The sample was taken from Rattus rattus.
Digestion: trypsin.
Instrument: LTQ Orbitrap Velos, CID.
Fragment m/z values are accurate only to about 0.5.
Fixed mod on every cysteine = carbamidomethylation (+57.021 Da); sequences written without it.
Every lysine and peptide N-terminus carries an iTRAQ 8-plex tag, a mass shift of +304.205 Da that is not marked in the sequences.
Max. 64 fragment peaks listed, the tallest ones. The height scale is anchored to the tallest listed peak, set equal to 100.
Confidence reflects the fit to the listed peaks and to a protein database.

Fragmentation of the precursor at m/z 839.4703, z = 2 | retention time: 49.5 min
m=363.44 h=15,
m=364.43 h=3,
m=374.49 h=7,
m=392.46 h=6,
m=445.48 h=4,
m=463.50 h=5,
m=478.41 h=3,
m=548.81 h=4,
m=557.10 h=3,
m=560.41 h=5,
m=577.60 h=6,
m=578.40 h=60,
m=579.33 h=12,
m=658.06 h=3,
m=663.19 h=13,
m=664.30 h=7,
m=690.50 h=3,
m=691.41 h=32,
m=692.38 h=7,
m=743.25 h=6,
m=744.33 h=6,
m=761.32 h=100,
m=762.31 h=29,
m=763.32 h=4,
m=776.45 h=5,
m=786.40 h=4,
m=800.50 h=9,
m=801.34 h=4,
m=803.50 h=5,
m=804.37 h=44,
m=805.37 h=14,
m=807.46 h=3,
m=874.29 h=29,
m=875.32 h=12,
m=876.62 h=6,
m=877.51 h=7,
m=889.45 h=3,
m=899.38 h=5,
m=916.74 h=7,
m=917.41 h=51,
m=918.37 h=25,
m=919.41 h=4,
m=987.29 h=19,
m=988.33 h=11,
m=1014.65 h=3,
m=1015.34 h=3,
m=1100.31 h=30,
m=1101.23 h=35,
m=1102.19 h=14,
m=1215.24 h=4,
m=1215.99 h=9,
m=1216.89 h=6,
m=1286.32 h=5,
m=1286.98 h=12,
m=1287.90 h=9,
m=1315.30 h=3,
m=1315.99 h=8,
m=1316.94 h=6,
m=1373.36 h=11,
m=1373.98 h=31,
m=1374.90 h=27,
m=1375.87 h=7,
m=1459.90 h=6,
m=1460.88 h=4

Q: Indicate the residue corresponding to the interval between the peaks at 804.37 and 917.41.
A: The gap equals 113.04 and corresponds to leucine or isoleucine (L/I), which has a residue mass of 113.08.

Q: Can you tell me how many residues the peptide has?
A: 13 residues long.

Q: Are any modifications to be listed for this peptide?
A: No, none to report.

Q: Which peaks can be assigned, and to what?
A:
761.32 → y7
874.29 → y8
987.29 → y9
1100.31 → y10
578.40 → b3
691.41 → b4
804.37 → b5
917.41 → b6
1014.65 → b7
743.25 → y7-H2O
786.40 → b5-H2O
899.38 → b6-H2O
663.19 → a4
776.45 → a5
889.45 → a6
579.33 → b3 M+1
692.38 → b4 M+1
762.31 → y7 M+1
805.37 → b5 M+1
875.32 → y8 M+1
918.37 → b6 M+1
988.33 → y9 M+1

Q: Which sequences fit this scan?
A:
#1 SADLLLPSVDTSR - almost certain

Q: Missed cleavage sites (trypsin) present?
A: No, none.

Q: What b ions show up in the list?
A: b3, b4, b5, b6 and b7.

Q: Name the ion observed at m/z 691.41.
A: m/z 691.41 is b4: the first 4 residues (SADL), charge 1+.